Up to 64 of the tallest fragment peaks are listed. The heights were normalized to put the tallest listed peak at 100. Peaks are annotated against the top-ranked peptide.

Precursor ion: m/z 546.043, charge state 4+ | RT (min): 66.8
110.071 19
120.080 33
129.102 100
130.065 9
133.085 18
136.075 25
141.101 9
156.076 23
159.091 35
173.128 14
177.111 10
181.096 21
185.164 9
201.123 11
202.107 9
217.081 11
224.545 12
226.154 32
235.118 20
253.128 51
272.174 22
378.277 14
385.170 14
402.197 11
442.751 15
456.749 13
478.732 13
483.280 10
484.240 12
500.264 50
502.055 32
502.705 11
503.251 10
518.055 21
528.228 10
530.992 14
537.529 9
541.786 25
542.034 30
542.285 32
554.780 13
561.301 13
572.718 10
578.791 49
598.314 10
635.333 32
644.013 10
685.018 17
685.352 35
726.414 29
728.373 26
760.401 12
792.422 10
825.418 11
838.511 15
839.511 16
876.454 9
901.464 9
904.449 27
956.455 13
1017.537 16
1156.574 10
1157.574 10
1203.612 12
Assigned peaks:
156.08  y1 +H
253.13  y2 +P
825.42  y7
956.46  y8 +M
478.73  y8++
1156.57  y10 +SI
578.79  y10++
635.33  y11++ +I
728.37  y12++ +W
792.42  y13++ +K
685.02  y18+++
402.20  b4
598.31  b6 +VP
726.41  b7 +K
456.75  b8++ +W
235.12  y2-H2O
385.17  b4-NH3
484.24  b5-NH3
541.79  precursor-NH3++++
110.07  imm H
159.09  imm W
542.03  precursor-NH3++++ M+1
542.29  precursor-NH3++++ M+2
685.35  y18+++ M+1
1157.57  y10 M+1
Leading candidate: KGTDVPKWISIMTERSVPH [firm]
Elemental formula: C97H157N27O28S
Theoretical neutral mass: 2180.1412 Da
Intensity explained: 44%
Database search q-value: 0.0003
Neutral mass: 2180.143 Da
Stretches of unproven order: G2-D4, V5-P6, S10-I11, T13-V17

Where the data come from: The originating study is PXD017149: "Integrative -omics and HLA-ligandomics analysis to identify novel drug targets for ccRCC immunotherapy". Sample from Homo sapiens. Recorded for this sample: material: tumor tissue; clinical group: clear cell renal cell carcinoma; extract: HLA class II peptides (Tü39 and L243 immunoprecipitation). Protease: none. For these measurements the instrument was LTQ Orbitrap and fragmentation was done by HCD.